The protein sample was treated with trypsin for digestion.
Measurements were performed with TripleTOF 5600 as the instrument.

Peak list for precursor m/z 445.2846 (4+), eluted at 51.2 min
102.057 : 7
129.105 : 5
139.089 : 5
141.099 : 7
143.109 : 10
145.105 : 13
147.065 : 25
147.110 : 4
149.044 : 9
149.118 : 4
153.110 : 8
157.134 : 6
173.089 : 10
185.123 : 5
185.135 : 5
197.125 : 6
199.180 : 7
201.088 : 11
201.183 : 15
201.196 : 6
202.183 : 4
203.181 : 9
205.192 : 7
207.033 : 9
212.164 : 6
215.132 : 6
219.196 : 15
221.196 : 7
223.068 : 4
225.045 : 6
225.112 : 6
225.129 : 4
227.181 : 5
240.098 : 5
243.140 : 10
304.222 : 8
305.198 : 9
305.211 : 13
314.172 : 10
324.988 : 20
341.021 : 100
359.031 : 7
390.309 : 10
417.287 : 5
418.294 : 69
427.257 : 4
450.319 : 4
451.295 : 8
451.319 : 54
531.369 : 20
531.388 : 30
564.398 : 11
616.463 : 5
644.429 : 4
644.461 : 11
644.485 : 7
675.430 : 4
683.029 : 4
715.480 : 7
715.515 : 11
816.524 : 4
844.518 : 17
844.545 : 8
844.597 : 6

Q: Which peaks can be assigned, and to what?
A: y1 at 451.319 | y2 at 564.398 | b1 at 418.294 | b2 at 531.388 | b3 at 644.461 | b4 at 715.515 | b5 at 844.545 | y3-NH3 at 675.430 | a1 at 390.309 | a3 at 616.463 | internal-LAE at 314.172 | internal-LLAE at 427.257 | cleaved tag at 305.211

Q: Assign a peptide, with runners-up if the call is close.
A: [iTRAQ8plex]-ILLAELEQLK[iTRAQ8plex]
How sure: very high, 99%

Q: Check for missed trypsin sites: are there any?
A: Count: 0.

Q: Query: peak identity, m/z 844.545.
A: The ion b5 gives the peak at m/z 844.545; it corresponds to the first 5 residues (ILLAE), charge 1+.

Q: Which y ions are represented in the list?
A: y1 and y2.

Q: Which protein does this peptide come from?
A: Vimentin (VIM, A0ABI7YXG4), residues 130 to 139.